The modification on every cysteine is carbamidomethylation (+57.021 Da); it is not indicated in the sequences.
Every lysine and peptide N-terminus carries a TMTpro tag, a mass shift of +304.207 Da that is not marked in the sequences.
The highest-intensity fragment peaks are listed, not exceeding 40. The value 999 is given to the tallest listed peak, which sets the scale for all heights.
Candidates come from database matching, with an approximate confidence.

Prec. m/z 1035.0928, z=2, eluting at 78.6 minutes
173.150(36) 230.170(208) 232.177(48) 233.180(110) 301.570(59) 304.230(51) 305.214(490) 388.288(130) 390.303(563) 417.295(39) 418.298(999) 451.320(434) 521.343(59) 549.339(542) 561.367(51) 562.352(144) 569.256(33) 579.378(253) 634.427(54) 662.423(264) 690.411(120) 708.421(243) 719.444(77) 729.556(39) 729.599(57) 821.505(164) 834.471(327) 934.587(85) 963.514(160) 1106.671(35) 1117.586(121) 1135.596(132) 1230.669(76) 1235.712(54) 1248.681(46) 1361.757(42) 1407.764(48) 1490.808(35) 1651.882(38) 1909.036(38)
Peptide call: IMLGDEATLLEQK, 99%
Elemental formula: C79[13C]14H159N17[15N]4O28S | Calculated mass: 2068.1735 Da | Explained intensity: 87% | Bonds covered: 11 of 12 | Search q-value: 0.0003 | Measured neutral mass: 2068.171 Da | Residues the ladder does not order: A7-T8
What each peak is: 305.214 = intact tag, 390.303 = a1, 418.298 = b1, 451.320 = y1, 521.343 = a2, 549.339 = b2, 561.367 = y2-H2O, 562.352 = y2-NH3, 579.378 = y2, 634.427 = a3, 662.423 = b3, 690.411 = y3-H2O, 708.421 = y3, 719.444 = b4, 821.505 = y4, 834.471 = b5, 934.587 = y5, 963.514 = b6, 1106.671 = y7, 1117.586 = b8-H2O, 1135.596 = b8, 1230.669 = b9-H2O, 1235.712 = y8, 1248.681 = b9, 1361.757 = b10, 1407.764 = y10, 1490.808 = b11, 1651.882 = y12

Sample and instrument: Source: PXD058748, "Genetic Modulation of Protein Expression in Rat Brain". Taxonomy: Rattus norvegicus. Recorded for this sample: material: whole brain. Digested with trypsin. MS/MS on Orbitrap Fusion, fragmentation by HCD.